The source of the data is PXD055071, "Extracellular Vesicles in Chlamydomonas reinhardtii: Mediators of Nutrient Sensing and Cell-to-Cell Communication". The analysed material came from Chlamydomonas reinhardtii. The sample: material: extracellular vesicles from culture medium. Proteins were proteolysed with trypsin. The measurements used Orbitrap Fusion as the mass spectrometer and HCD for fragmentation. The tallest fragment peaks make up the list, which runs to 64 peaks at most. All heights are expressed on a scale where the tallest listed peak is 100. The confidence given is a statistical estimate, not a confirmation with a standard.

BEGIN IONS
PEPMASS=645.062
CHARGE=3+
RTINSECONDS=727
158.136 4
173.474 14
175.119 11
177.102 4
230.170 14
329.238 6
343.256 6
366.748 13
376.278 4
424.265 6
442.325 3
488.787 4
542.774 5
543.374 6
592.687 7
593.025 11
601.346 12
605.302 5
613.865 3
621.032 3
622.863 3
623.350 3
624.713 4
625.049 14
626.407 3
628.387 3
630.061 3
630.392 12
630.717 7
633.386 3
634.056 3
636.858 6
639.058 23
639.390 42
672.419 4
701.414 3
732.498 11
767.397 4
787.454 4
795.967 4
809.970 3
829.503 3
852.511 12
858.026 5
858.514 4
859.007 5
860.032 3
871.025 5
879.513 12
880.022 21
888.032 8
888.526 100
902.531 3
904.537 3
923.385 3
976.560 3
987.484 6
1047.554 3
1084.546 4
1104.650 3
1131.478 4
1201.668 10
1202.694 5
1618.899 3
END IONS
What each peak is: 175.12 (y1) | 230.17 (cleaved tag) | 343.26 (b1) | 366.75 (y4++) | 424.27 (y5++) | 488.79 (y6++) | 601.35 (b6++) | 639.06 (prec-H2O+++) | 639.39 (prec-NH3+++) | 732.50 (y4) | 787.45 (y9-NH3++) | 795.97 (y9++) | 829.50 (b8++) | 871.03 (b9-H2O++) | 880.02 (b9++) | 976.56 (y6) | 1201.67 (b6)
Hits: {"[TMT6plex]-LQK[TMT6plex]EEDK[TMT6plex]VTR": 0.99}
Modified residues: a TMT 6/10/11-plex tag on the N-terminus, a TMT 6/10/11-plex tag on K3 and a TMT 6/10/11-plex tag on K7
Backbone bonds with an ion: 6 of 9
Taxon: Chlamydomonas reinhardtii